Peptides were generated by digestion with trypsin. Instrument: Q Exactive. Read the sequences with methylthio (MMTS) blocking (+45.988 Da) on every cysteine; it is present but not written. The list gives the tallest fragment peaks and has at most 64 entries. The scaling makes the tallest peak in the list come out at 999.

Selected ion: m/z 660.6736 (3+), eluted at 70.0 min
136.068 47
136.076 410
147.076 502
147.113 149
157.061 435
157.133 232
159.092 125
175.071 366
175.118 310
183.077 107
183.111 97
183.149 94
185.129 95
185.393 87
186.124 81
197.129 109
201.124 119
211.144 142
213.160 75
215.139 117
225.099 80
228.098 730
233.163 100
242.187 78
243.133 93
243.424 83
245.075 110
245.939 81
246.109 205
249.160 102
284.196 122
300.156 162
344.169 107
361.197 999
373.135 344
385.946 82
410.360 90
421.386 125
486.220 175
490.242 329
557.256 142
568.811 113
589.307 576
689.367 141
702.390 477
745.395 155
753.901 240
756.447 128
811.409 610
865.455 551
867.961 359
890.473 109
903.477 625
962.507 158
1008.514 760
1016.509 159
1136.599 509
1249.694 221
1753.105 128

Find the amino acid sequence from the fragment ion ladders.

Precursor m/z 660.6736, charge 3+, neutral mass 1978.999 Da.

y ions: C-terminus first, starting mass water plus a proton (19.018):
y1 175.118: +156.100 = R
y2 361.197: +186.079 = W
y3 490.242: +129.045 = E
y4 589.307: +99.065 = V
y5 702.390: +113.083 = L/I
y6 865.455: +163.065 = Y
y7 1008.514: +143.059 = E(+14.02)
y8 1136.599: +128.085 = K
y9 1249.694: +113.095 = L/I
From the end of the y ladder to the whole peptide (MH+): 730.31 = a gap, left open

Reading from the N-terminal end, the b series starts at a proton (1.007):
b2 175.071: +174.064 = possibly S + S
b3 246.109: +71.038 = A

Across the two ladders, b 246.109 to the complement of y 1249.694: 485.21 = a gap, left open

These steps get as far as <gap 174.064>A<gap 485.21>LKE[+14.0157]YLVEWR, leaving the gaps open. Mass does not tell L from I, so L stands for either.

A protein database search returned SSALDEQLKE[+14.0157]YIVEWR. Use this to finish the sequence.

174.064 = SS (calculated 174.064)
485.21 = LDEQ (calculated 485.212)
Its calculated mass is 1979.000 Da, and the precursor gives 1978.999.

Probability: 90%
What each peak is: 136.076 = Imm-Y | 147.076 = a(2) | 157.061 = b(2)-H2O | 157.133 = int. AL-CO | 159.092 = Imm-W | 175.071 = b(2) | 175.118 = y(1) | 185.129 = int. AL | 213.160 = int. IV | 228.098 = b(3)-H2O | 242.187 = int. LK | 245.075 = int. DE | 246.109 = b(3) | 300.156 = int. ALD | 344.169 = y(2)-NH3 | 361.197 = y(2) | 373.135 = int. DEQ | 486.220 = int. LDEQ | 490.242 = y(3) | 568.811 = y(8)^2 | 589.307 = y(4) | 689.367 = y(10)^2 | 702.390 = y(5) | 745.395 = y(11)-NH3^2 | 753.901 = y(11)^2 | 811.409 = y(12)^2 | 865.455 = y(6) | 867.961 = y(13)^2 | 903.477 = y(14)^2 | 1008.514 = y(7) | 1136.599 = y(8) | 1249.694 = y(9)